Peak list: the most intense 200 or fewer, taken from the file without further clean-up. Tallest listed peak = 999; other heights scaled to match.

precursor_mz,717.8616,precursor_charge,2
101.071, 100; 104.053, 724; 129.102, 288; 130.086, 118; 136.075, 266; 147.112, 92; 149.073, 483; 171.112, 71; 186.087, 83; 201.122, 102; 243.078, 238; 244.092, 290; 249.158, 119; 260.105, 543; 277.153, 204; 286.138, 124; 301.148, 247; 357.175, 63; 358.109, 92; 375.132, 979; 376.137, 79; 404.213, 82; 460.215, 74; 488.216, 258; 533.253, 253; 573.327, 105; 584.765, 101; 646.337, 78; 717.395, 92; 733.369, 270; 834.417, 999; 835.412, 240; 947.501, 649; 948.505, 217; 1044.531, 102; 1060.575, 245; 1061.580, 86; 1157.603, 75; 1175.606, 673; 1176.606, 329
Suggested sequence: MQDLLTSLEQEK
Probability: 99%
Runners-up: n/a
Modified residues: none
Formula: C60H103N15O23S
Theoretical neutral mass: 1433.7072 Da
Error: +1.0 ppm
Bond coverage: 9 of 11
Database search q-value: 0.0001
Neutral mass: 1433.709 Da
Residues the ladder does not order: M1-Q2, Q10-E11
Fragment assignments: y7 = 834.417 | b3 = 375.132 | M immonium = 104.053 | y10 = 1175.606 | y8 = 947.501 | b2 = 260.105 | y10 M+1 = 1176.606 | int QD = 244.092 | y1-H2O = 129.102 | y6 = 733.369 | b4 = 488.216 | y4 = 533.253 | y9 = 1060.575 | y7 M+1 = 835.412 | b2-NH3 = 243.078 | y8 M+1 = 948.505 | y1-NH3 = 130.086 | int SL = 201.122 | Q immonium = 101.071 | b3-NH3 = 358.109 | y1 = 147.112 | y9 M+1 = 1061.580 | y3 = 404.213 | b3 M+1 = 376.137 | y5 = 646.337 | y10-H2O = 1157.603 | int QDL = 357.175

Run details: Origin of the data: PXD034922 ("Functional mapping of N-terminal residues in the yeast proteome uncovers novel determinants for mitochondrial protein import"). The material is from Saccharomyces cerevisiae. The study tests whether N-terminal acetyltransferases NatA, NatB and NatC bind translating ribosomes that make specific sets of proteins, especially mitochondrial precursors for NatC. Protein A-tagged catalytic subunits (Ard1p, Nat3p, Mak3p) were immunoprecipitated by selective translating ribosome affinity purification, with an untagged strain as control. Co-purified proteins were identified by label-free LC-MS/MS in two independent experiments. Protease: trypsin. Tandem mass spectra were obtained on Q Exactive by means of HCD fragmentation.